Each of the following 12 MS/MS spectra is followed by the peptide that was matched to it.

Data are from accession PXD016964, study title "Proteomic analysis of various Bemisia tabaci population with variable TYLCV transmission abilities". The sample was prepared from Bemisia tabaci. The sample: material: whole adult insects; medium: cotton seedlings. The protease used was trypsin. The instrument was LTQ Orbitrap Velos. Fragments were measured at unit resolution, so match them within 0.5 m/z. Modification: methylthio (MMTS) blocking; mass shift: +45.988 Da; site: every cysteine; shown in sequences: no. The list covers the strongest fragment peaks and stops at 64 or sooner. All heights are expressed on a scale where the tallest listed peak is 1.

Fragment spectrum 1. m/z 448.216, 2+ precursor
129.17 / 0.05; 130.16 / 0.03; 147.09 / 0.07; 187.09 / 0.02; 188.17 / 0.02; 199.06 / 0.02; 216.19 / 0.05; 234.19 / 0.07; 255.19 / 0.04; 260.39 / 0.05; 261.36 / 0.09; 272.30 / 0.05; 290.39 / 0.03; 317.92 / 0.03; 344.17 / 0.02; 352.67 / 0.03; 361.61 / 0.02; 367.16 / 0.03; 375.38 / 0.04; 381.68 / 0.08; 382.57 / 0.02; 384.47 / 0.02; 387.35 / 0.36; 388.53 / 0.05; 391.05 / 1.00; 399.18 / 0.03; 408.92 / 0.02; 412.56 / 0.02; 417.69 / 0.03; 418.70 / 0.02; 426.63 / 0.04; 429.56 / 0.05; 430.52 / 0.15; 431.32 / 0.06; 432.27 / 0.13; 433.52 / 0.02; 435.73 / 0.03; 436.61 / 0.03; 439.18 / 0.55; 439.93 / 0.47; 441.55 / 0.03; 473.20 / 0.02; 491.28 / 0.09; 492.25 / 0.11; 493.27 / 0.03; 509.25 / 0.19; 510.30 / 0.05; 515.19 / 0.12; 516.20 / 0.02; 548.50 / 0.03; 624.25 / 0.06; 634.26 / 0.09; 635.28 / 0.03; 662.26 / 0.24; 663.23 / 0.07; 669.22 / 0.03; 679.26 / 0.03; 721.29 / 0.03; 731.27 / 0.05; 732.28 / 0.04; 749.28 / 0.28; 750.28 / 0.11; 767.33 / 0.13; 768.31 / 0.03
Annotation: y1+ +K = 147.09; y2+ +S = 234.19; y4+ +QF = 509.25; y5+ +D = 624.25; y6++ +R = 391.05; b4+ = 515.19; b5+ +F = 662.26; b6+ +S = 749.28; y2-H2O+ = 216.19; y4-H2O+ = 491.28; y4-NH3+ = 492.25; y6-H2O++ = 381.68; b6-H2O+ = 731.27; a5+ = 634.26; a6+ = 721.29; precursor-H2O++ = 439.18; y4-NH3+ M+1 = 493.27; y4+ M+1 = 510.30; b4+ M+1 = 516.20; b5+ M+1 = 663.23; b6+ M+1 = 750.28
Likeliest peptide: DRDQFSK
How sure: 99%
Next best: nothing close

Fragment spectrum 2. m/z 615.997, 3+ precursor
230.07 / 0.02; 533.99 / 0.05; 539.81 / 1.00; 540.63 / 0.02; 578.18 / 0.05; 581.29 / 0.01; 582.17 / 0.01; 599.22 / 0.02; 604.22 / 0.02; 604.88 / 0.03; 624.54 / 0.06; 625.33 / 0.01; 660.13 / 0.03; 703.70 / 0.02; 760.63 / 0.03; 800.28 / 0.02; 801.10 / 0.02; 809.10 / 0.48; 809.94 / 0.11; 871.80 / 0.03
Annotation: y12++ = 624.54; y13++ +A = 660.13; y14++ +S = 703.70; y15++ +N = 760.63; y16++ +P = 809.10; y16+++ = 539.81; y17+++ +D = 578.18; b2+ +ND = 230.07; b6+ = 599.22
Likeliest peptide: NDPNSAPAAPVQQAKPLK
How sure: 90%
Next best: nothing close

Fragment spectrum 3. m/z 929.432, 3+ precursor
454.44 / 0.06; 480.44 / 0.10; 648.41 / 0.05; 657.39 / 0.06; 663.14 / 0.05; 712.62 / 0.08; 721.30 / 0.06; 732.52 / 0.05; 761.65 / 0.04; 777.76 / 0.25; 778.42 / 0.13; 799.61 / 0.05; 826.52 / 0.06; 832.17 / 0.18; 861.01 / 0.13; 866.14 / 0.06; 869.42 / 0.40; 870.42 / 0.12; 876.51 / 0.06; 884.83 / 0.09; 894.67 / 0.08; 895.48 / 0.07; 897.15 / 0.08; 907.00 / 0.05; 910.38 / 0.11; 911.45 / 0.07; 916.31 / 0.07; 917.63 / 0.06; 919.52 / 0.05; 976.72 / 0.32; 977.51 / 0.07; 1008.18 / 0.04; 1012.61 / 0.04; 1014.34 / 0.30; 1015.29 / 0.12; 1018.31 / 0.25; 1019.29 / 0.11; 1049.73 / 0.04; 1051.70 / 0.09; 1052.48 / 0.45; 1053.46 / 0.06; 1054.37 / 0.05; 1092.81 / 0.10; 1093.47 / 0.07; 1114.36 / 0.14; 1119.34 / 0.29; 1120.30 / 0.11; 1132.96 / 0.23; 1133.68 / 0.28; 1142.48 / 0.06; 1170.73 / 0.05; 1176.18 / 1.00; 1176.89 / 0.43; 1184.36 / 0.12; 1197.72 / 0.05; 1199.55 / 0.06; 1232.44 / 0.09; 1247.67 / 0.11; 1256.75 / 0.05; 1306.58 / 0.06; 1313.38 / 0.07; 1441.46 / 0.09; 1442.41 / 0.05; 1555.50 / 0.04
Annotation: y4+ = 480.44; y7+ +PYE = 869.42; y8+ +C = 1018.31; y9+ +T = 1119.34; y10+ +L = 1232.44; y17++ = 1049.73; y18++ +S = 1092.81; y19++ +V = 1142.48; y21++ +PI = 1247.67; y21+++ = 832.17; b10+ = 1184.36; b11+ +E = 1313.38; b11++ = 657.39; b12+ +Q = 1441.46; b12++ = 721.30; b13++ +L = 777.76; b15++ +LT = 884.83; b17++ +CP = 1008.18; b22++ = 1306.58; y19-H2O++ = 1133.68; y7+ M+1 = 870.42; y8+ M+1 = 1019.29; y9+ M+1 = 1120.30; b12+ M+1 = 1442.41
Likeliest peptide: (ac)-CTPIVSHLNMEQLLTCPYEPAHR
How sure: 90%
Next best: nothing close

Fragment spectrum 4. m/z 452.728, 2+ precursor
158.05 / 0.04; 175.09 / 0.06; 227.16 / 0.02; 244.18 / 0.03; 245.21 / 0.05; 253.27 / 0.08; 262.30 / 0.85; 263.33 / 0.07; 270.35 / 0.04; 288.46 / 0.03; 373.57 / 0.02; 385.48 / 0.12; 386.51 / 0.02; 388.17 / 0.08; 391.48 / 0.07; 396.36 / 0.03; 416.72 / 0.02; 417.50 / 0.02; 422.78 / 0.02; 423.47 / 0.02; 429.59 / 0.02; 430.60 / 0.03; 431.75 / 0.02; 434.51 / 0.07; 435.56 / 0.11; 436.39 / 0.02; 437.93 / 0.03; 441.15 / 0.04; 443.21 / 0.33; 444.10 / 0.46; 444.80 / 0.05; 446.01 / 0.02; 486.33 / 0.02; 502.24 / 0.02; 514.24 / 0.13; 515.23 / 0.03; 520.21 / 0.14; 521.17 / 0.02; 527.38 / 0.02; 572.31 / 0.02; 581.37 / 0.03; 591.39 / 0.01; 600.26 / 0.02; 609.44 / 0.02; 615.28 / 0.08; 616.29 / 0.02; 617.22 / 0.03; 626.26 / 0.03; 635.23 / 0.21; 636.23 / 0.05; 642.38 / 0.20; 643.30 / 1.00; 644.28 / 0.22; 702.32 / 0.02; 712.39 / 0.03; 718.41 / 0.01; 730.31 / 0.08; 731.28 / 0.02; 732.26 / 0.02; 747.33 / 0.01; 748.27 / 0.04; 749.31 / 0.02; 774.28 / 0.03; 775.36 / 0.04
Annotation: y1+ +R = 175.09; y2+ +S = 262.30; y4+ +EE = 520.21; y5+ +D = 635.23; b4+ = 514.24; b5+ +E = 643.30; b6+ +S = 730.31; y1-NH3+ = 158.05; y2-H2O+ = 244.18; y2-NH3+ = 245.21; y4-H2O+ = 502.24; y5-H2O+ = 617.22; y6-NH3+ = 774.28; b2-NH3+ = 253.27; b5-NH3+ = 626.26; b6-H2O+ = 712.39; a5+ = 615.28; precursor-H2O++ = 444.10; b4+ M+1 = 515.23; y4+ M+1 = 521.17; y5+ M+1 = 636.23; b5+ M+1 = 644.28; b6+ M+1 = 731.28
Likeliest peptide: IRDEESR
How sure: 99%
Next best: nothing close

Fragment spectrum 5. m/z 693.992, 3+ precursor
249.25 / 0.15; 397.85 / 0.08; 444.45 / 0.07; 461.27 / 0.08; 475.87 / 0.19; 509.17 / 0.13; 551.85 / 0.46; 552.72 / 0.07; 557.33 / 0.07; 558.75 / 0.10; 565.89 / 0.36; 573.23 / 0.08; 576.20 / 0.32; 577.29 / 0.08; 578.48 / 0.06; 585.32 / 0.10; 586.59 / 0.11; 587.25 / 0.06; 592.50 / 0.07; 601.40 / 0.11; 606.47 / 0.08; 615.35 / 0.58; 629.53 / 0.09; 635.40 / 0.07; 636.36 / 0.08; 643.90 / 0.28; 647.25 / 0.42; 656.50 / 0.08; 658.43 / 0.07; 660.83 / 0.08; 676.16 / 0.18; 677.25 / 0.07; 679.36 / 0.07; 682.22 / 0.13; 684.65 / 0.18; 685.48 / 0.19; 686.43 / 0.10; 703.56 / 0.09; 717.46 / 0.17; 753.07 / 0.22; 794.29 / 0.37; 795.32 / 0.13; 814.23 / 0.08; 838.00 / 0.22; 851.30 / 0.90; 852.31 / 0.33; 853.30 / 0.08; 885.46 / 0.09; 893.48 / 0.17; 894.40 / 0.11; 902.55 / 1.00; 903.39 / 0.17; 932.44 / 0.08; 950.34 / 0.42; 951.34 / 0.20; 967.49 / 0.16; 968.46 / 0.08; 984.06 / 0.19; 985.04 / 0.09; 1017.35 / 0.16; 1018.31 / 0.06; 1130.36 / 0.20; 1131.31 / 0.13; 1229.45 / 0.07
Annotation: y4+ = 461.27; y5+ +D = 576.20; y6+ +A = 647.25; y7+ +F = 794.29; y7++ = 397.85; y8+ +G = 851.30; y9+ +V = 950.34; y9++ = 475.87; y12++ +HAI = 636.36; y16++ = 838.00; y17++ +E = 902.55; y18++ +Y = 984.06; y18+++ = 656.50; b9+ = 1017.35; b9++ = 509.17; b10+ +I = 1130.36; b10++ = 565.89; b11+ +V = 1229.45; b11++ = 615.35; b12++ +G = 643.90; b13++ +F = 717.46; b14++ +A = 753.07; b18++ = 967.49; y17-H2O++ = 893.48; y5+ M+1 = 577.29; y7+ M+1 = 795.32; y8+ M+1 = 852.31; y9+ M+1 = 951.34; b9+ M+1 = 1018.31; b10+ M+1 = 1131.31
Likeliest peptide: LYENDSSHAIVGFADDQAK
How sure: 99%
Next best: nothing close

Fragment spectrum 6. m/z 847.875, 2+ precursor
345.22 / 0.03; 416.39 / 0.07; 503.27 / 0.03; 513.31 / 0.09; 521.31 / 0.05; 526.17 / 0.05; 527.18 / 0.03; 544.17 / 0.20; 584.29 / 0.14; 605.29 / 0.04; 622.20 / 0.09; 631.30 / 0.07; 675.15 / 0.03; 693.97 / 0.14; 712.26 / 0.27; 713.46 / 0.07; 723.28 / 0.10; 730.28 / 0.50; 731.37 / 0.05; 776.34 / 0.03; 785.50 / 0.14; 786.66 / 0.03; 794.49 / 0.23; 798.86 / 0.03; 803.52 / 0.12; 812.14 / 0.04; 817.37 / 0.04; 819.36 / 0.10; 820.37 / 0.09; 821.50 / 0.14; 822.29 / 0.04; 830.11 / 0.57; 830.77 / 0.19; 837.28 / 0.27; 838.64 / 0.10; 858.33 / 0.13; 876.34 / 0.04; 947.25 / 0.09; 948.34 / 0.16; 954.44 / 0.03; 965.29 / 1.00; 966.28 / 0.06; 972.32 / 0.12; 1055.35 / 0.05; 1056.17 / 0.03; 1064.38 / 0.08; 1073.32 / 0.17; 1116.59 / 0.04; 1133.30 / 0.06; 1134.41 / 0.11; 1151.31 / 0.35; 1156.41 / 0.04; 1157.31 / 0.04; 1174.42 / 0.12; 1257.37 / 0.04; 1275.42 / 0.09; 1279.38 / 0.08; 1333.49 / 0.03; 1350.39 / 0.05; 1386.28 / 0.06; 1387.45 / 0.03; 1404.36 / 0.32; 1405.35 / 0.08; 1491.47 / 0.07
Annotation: y5+ = 521.31; y6+ +T = 622.20; y7+ +T = 723.28; y8+ +N = 837.28; y9+ +Q = 965.29; y10+ +V = 1064.38; y11+ +S = 1151.31; y12+ +Q = 1279.38; y13+ +A = 1350.39; b6+ = 544.17; b7+ +S = 631.30; b8+ +V = 730.28; b9+ +Q = 858.33; b10+ +N = 972.32; b11+ +T = 1073.32; b12+ +T = 1174.42; b13+ +T = 1275.42; b14+ +E = 1404.36; b15+ +S = 1491.47; y9-H2O+ = 947.25; y9-NH3+ = 948.34; y11-H2O+ = 1133.30; y11-NH3+ = 1134.41; y13-NH3+ = 1333.49; b6-H2O+ = 526.17; b8-H2O+ = 712.26; b10-H2O+ = 954.44; b11-H2O+ = 1055.35; b12-H2O+ = 1156.41; b13-H2O+ = 1257.37; precursor-H2O++ = 838.64; b8-H2O+ M+1 = 713.46; b8+ M+1 = 731.37; y9+ M+1 = 966.28; b11-H2O+ M+1 = 1056.17; b14+ M+1 = 1405.35
Likeliest peptide: ASDAAQSVQNTTTESNA
How sure: 99%
Next best: nothing close

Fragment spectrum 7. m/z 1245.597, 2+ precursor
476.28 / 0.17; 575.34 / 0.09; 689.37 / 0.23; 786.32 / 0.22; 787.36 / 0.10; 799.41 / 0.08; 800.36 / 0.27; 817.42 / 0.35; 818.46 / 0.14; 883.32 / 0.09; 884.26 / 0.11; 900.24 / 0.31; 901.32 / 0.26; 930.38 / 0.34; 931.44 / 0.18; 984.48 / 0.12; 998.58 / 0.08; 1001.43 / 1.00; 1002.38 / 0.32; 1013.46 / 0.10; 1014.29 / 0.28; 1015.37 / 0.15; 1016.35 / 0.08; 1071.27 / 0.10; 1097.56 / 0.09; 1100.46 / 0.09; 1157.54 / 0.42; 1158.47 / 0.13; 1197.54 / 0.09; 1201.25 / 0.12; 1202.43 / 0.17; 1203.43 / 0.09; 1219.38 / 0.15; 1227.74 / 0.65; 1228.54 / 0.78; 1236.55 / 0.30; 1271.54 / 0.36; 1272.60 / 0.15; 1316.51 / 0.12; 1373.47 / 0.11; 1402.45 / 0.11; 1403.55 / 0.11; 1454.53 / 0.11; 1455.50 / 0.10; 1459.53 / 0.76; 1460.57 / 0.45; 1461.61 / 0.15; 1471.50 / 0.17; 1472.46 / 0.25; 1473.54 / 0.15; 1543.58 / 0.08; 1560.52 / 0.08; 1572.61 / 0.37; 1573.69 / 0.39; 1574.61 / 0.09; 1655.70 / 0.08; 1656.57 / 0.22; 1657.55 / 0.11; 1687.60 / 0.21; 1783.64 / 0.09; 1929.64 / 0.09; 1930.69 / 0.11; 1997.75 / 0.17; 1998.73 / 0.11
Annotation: y4+ = 476.28; y5+ +V = 575.34; y6+ +N = 689.37; y7+ +Q = 817.42; y8+ +I = 930.38; y9+ +A = 1001.43; y10+ +V = 1100.46; y11+ +G = 1157.54; y12+ +N = 1271.54; y13+ +M = 1402.45; y14+ +G = 1459.53; y15+ +L = 1572.61; y16+ +D = 1687.60; y18+ +NQ = 1929.64; y20++ +YT = 1097.56; b11+ = 1219.38; b15+ = 1560.52; y7-NH3+ = 800.36; y9-NH3+ = 984.48; b7-NH3+ = 786.32; b8-H2O+ = 900.24; b9-H2O+ = 1013.46; b9-NH3+ = 1014.29; b10-NH3+ = 1071.27; b11-NH3+ = 1202.43; b12-NH3+ = 1316.51; b13-NH3+ = 1373.47; b14-H2O+ = 1471.50; b14-NH3+ = 1472.46; b15-NH3+ = 1543.58; b16-H2O+ = 1655.70; b16-NH3+ = 1656.57; b17-H2O+ = 1783.64; b19-NH3+ = 1997.75; precursor-H2O++ = 1236.55; b7-NH3+ M+1 = 787.36; y7+ M+1 = 818.46; y8+ M+1 = 931.44; y9+ M+1 = 1002.38; b9-NH3+ M+1 = 1015.37; y11+ M+1 = 1158.47; b11-NH3+ M+1 = 1203.43; y12+ M+1 = 1272.60; y13+ M+1 = 1403.55; y14+ M+1 = 1460.57; b14-NH3+ M+1 = 1473.54; y15+ M+1 = 1573.69; b16-NH3+ M+1 = 1657.55; y18+ M+1 = 1930.69; b19-NH3+ M+1 = 1998.73
Likeliest peptide: QPAYTNQDLGMNGVAIQNVDVDK
How sure: 99%
Next best: nothing close

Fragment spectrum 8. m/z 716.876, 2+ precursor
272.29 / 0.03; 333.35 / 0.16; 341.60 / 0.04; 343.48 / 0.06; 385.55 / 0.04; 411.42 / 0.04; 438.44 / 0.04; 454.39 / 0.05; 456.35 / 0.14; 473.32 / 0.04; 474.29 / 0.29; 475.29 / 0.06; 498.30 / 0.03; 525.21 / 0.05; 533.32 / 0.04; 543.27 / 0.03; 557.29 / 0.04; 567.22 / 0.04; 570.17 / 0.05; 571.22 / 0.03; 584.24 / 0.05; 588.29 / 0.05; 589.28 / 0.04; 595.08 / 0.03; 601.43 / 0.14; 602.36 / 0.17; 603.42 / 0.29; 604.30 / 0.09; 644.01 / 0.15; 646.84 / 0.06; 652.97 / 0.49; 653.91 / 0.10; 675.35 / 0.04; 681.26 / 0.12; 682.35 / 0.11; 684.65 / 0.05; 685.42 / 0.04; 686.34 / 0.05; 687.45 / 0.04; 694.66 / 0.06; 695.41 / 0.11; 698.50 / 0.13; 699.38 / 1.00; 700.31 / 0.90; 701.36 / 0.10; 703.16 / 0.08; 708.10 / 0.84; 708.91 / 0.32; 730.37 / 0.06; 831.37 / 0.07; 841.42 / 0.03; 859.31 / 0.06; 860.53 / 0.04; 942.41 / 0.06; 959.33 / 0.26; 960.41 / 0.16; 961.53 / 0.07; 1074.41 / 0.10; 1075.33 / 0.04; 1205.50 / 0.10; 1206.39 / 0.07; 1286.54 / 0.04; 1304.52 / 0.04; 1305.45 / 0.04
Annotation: y4+ = 474.29; y5+ +K = 602.36; y6+ +Q = 730.37; y7+ +E = 859.31; y9+ +NT = 1074.41; y10+ +M = 1205.50; y10++ = 603.42; y11+ +V = 1304.52; y11++ = 652.97; b4+ = 473.32; b6+ +TE = 703.16; b7+ +Q = 831.37; b8+ +K = 959.33; y5-H2O+ = 584.24; y7-H2O+ = 841.42; b5-NH3+ = 557.29; b6-NH3+ = 686.34; a6+ = 675.35; b4-NH3+ or y4-H2O+ = 456.35; b11++ or y11-H2O++ = 644.01; precursor-H2O++ = 708.10; y4+ M+1 = 475.29; y9+ M+1 = 1075.33; y10+ M+1 = 1206.39; y11+ M+1 = 1305.45
Likeliest peptide: KVMNTEQKPTEK
How sure: 99%
Next best: nothing close

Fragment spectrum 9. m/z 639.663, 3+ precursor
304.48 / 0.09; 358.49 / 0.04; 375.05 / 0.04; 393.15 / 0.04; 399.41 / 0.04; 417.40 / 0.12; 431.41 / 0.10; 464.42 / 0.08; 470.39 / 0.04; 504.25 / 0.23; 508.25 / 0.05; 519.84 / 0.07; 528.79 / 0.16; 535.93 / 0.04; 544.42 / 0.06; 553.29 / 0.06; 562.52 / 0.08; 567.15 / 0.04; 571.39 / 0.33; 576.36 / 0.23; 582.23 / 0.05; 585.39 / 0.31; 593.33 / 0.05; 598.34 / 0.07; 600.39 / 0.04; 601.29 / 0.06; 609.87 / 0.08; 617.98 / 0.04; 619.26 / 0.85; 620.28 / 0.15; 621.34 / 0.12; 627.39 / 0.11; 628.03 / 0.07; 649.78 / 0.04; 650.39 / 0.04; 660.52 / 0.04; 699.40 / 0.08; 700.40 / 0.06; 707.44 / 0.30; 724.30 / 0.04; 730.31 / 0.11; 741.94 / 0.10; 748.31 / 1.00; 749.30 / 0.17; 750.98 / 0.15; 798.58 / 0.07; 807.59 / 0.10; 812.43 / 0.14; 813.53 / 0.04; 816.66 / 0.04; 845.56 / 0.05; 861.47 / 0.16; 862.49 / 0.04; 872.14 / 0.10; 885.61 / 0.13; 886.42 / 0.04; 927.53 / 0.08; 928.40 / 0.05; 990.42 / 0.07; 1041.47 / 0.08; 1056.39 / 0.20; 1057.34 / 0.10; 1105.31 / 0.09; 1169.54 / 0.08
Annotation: y4+ = 504.25; y5+ +D = 619.26; y6+ +E = 748.31; y7+ +L = 861.47; y7++ = 431.41; y8+ +E = 990.42; y9++ +D = 553.29; y10++ +L = 609.87; y11++ +T = 660.52; y12++ +Q = 724.30; y14++ +LE = 845.56; b4+ = 470.39; b5+ +Q = 598.34; b6+ +T = 699.40; b7+ +L = 812.43; b8+ +D = 927.53; b8++ = 464.42; b9+ +E = 1056.39; b9++ = 528.79; b10+ +L = 1169.54; b10++ = 585.39; b11++ +E = 649.78; b12++ +D = 707.44; b13++ +S = 750.98; b14++ +L = 807.59; b15++ +E = 872.14; y6-H2O+ = 730.31; b10-H2O++ = 576.36; b13-H2O++ = 741.94; y5+ M+1 = 620.28; y6+ M+1 = 749.30; b7+ M+1 = 813.53; y7+ M+1 = 862.49; b8+ M+1 = 928.40; b9+ M+1 = 1057.34
Likeliest peptide: VKLEQTLDELEDSLER
How sure: 99%
Next best: nothing close

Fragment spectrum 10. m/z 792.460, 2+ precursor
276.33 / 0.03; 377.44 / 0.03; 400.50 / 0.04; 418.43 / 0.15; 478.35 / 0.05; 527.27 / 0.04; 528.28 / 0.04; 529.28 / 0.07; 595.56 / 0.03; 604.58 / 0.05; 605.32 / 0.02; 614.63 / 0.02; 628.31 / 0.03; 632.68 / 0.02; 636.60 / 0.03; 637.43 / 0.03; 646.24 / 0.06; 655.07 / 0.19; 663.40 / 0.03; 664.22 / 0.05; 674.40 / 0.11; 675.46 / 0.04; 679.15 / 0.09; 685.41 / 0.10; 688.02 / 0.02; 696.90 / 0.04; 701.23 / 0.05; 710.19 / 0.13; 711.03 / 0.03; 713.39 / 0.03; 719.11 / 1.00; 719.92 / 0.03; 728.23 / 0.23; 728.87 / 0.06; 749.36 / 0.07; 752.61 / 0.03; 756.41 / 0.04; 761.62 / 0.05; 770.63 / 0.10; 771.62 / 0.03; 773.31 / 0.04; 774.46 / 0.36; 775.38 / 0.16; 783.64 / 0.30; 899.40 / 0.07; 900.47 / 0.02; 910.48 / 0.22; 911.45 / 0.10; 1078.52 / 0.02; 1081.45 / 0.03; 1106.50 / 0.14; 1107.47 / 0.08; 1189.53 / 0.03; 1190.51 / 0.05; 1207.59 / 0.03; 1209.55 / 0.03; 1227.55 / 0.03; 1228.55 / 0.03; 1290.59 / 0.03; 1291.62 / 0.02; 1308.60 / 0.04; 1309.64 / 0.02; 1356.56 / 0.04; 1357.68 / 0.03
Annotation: y2+ +KE = 276.33; y4+ +TT = 478.35; y6+ +PV = 674.40; y8+ +PK = 899.40; y9++ +R = 528.28; y11+ +AT = 1227.55; y12++ +E = 679.15; y13++ +V = 728.23; b5+ = 529.28; b6+ +R = 685.41; b8+ +PK = 910.48; b10+ +PV = 1106.50; b11+ +T = 1207.59; b12+ +T = 1308.60; b12++ = 655.07; b13++ +K = 719.11; b12-H2O+ = 1290.59; precursor-H2O++ = 783.64; y6+ M+1 = 675.46; y8+ M+1 = 900.47; b8+ M+1 = 911.45; b10+ M+1 = 1107.47; y11+ M+1 = 1228.55; b12+ M+1 = 1309.64
Likeliest peptide: KVEATRPKPVTTKE
How sure: 99%
Next best: nothing close

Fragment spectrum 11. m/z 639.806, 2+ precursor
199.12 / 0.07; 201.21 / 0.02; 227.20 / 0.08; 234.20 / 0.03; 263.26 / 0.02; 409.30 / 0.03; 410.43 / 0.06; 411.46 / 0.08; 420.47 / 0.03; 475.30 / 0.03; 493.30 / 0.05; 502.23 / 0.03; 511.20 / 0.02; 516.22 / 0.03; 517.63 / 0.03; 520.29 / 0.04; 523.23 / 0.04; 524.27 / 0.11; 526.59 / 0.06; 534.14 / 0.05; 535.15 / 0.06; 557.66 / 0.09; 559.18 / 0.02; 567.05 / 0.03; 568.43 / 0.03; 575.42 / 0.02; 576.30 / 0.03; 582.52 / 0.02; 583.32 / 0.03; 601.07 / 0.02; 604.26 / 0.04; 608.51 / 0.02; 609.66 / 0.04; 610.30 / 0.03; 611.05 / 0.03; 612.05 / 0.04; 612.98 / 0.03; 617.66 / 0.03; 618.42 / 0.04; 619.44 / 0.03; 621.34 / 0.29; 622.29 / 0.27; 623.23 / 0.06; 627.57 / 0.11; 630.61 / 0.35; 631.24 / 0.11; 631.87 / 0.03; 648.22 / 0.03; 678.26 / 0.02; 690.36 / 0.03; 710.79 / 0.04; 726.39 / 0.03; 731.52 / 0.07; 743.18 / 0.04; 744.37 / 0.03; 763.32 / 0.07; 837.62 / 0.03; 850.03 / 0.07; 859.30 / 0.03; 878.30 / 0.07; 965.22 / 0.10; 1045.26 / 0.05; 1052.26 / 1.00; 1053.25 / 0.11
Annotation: y2+ +SK = 234.20; y5+ +DAD = 535.15; y6+ +I = 648.22; y7+ +D = 763.32; y8+ +D = 878.30; y9+ +S = 965.22; y10+ +S = 1052.26; b2+ +LI = 227.20; b5+ +SSD = 516.22; b8+ +DID = 859.30; b10+ +AD = 1045.26; b7-H2O+ = 726.39; a2+ = 199.12; precursor-H2O++ = 630.61; y10+ M+1 = 1053.25
Likeliest peptide: LISSDDIDADSK
How sure: 99%
Next best: nothing close

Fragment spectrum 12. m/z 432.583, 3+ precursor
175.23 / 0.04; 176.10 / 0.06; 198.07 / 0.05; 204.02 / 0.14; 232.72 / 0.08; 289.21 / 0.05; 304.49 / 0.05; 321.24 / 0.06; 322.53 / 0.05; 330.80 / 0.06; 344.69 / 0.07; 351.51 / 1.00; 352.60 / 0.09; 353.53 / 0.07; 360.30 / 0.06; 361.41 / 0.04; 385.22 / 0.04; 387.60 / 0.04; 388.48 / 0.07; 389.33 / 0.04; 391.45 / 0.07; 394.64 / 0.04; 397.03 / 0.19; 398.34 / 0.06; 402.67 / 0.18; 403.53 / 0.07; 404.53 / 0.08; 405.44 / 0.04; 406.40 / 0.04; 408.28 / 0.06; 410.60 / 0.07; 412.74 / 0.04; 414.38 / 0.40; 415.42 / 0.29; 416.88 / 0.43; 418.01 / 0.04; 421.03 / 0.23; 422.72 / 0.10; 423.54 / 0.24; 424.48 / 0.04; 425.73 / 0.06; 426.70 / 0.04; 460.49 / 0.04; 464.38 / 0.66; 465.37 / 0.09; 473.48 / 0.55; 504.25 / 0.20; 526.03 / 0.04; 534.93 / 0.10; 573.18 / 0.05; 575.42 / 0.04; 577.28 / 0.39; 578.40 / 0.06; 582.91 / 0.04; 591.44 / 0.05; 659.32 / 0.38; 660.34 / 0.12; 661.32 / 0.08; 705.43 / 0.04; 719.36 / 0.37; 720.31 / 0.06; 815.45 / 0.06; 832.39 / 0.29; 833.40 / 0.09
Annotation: y4+ = 464.38; y4++ = 232.72; y5+ +L = 577.28; y5++ = 289.21; y6+ +Q = 705.43; y7++ +S = 397.03; y9++ +YL = 534.93; b4+ = 504.25; b5+ +S = 591.44; b6+ +Q = 719.36; b7+ +L = 832.39; b7++ = 416.88; b8++ +L = 473.48; b6-H2O++ or y3+ = 351.51; y4+ M+1 = 465.37; y5+ M+1 = 578.40; b6+ M+1 = 720.31; b7+ M+1 = 833.40
Likeliest peptide: LNYLSQLLGFK
How sure: 99%
Next best: nothing close